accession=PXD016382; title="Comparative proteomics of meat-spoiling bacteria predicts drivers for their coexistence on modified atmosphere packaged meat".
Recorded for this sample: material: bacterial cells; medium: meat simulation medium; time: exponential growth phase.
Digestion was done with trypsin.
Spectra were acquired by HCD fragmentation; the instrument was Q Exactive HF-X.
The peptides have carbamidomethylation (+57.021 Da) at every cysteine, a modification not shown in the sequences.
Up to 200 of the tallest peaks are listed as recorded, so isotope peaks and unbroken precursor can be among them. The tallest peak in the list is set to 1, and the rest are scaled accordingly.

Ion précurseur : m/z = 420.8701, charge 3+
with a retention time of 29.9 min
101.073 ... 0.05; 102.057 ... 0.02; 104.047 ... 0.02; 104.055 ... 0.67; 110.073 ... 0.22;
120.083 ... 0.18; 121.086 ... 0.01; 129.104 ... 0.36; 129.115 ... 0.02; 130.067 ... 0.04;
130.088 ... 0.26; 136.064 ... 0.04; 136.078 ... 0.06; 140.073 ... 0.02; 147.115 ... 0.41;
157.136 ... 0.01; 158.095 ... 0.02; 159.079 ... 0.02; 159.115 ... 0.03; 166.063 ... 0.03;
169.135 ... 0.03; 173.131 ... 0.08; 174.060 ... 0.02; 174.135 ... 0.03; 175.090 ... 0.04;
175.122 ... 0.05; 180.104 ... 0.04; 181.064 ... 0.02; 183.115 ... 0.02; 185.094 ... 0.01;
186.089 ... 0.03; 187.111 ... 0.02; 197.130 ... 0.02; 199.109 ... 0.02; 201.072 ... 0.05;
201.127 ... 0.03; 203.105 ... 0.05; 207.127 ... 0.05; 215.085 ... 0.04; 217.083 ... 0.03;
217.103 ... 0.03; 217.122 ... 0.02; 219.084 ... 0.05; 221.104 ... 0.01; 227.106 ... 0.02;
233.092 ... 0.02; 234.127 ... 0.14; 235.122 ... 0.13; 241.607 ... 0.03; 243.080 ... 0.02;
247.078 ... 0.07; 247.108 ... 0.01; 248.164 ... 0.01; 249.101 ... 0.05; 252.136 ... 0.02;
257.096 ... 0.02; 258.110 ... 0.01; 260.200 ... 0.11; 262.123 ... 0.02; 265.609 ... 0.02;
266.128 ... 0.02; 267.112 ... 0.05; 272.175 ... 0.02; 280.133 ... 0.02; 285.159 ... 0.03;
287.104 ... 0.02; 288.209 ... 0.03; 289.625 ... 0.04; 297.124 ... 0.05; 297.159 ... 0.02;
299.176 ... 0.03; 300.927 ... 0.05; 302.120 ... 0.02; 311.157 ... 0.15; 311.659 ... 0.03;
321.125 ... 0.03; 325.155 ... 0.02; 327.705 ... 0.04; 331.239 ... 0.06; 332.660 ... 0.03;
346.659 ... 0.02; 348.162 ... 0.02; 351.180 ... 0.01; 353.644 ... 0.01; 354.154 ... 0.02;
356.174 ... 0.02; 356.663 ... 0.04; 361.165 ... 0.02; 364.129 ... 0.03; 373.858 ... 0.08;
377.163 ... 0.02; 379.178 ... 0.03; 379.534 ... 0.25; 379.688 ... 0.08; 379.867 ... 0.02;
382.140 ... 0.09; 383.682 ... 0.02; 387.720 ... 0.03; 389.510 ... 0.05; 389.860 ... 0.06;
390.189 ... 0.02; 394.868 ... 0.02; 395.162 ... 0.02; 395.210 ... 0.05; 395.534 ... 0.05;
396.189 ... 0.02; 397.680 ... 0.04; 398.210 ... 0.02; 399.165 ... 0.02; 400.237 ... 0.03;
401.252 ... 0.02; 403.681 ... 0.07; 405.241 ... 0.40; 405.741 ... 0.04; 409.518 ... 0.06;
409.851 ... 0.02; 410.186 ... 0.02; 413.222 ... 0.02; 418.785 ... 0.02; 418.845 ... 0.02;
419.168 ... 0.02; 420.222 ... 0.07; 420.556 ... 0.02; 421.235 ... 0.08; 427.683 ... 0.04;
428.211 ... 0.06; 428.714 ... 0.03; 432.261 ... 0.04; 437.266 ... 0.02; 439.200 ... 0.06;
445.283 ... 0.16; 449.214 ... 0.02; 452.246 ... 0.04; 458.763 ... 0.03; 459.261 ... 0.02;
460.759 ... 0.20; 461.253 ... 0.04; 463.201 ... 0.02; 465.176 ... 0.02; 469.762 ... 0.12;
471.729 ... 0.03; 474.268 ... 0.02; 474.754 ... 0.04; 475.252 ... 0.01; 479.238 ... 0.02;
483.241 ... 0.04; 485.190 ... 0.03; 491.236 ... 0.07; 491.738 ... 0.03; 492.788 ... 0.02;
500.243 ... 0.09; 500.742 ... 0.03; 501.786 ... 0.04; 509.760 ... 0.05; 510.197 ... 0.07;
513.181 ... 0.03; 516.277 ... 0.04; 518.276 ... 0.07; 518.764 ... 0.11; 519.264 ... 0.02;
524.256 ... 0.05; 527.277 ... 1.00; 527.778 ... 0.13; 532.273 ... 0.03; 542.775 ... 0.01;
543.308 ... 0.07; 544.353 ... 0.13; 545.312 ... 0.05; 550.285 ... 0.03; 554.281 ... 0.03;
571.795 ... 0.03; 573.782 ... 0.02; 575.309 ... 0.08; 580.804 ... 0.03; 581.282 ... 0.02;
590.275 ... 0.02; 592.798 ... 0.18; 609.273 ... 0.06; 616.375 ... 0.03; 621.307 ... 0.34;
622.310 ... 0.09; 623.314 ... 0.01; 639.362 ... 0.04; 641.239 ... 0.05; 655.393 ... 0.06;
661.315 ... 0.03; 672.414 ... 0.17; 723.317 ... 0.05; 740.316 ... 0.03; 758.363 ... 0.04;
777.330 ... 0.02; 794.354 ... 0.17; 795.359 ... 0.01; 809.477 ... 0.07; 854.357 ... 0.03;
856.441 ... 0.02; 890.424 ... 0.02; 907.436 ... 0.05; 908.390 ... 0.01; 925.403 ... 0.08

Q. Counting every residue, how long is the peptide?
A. Residues: 11.

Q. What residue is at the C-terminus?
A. The residue is arginine (R).

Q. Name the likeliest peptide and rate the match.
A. NFGSPHPEGYR
Certainty: 99%
Also possible: -

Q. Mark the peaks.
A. y5 at 621.307, immonium H at 110.073, immonium F at 120.083, y5(2+) at 311.157, a2 at 234.127, y9(2+) at 500.243, y5 M+1 at 622.310, y6(2+) at 379.688, y9-H2O(2+) at 491.236, immonium Y at 136.078, y7(2+) at 428.211, y4 at 524.256, y1 at 175.122, y3 at 395.210, y6 at 758.363, y9(2+) M+1 at 500.742, y8(2+) at 471.729, y9-H2O(2+) M+1 at 491.738, y5(2+) M+1 at 311.659, y7(2+) M+1 at 428.714, immonium R at 129.115, immonium E at 102.057, b2 at 262.123, y10(2+) at 573.782, b3-NH3 at 302.120, y1-NH3 at 158.095, y5 M+2 at 623.314, immonium F M+1 at 121.086

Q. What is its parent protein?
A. acetyl-CoA carboxytransferase (MX635_10605, A0AAW8RBN9, Carnobacterium divergens), residues 75 to 85; it is shared, with other genes numbering 2.

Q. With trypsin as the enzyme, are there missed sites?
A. Zero.